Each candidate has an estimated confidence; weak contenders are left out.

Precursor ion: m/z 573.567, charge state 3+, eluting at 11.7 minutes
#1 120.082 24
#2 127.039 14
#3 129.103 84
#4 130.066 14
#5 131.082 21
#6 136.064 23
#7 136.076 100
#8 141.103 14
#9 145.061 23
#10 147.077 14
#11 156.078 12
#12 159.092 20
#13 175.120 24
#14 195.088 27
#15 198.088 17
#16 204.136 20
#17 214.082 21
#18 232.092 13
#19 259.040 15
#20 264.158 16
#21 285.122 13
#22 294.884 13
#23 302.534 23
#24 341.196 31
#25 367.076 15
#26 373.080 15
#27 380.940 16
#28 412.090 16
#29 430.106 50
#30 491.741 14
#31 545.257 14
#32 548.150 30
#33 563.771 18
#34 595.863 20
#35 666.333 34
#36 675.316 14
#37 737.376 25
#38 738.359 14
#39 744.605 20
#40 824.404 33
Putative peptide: C(pyrocam)DNGYSGSASATSHHGK, 75%
Neutral mass: 1717.679 Da
Labelled peaks:
m/z 136.076: imm. Y
m/z 129.103: y1-H2O
m/z 430.106: b4
m/z 666.333: y6
m/z 824.404: y8
m/z 341.196: y3
m/z 737.376: y7
m/z 214.082: int. SGS-H2O
m/z 204.136: y2
m/z 563.771: y12++
m/z 412.090: b4-H2O
m/z 259.040: b2
m/z 373.080: b3
m/z 491.741: y10++
m/z 232.092: int. SGS

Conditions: Species of origin: Toxoplasma gondii RH. The sample: strain: RH TIR1; material: tachyzoites grown in human foreskin fibroblasts; genotype: parental (RHTIR1); treatment: no auxin (IAA); time: 48 h post-infection; extract: anti-HA immunoprecipitate. Proteolysis was carried out with trypsin. The spectra come from Q Exactive HF, and fragmentation was by HCD.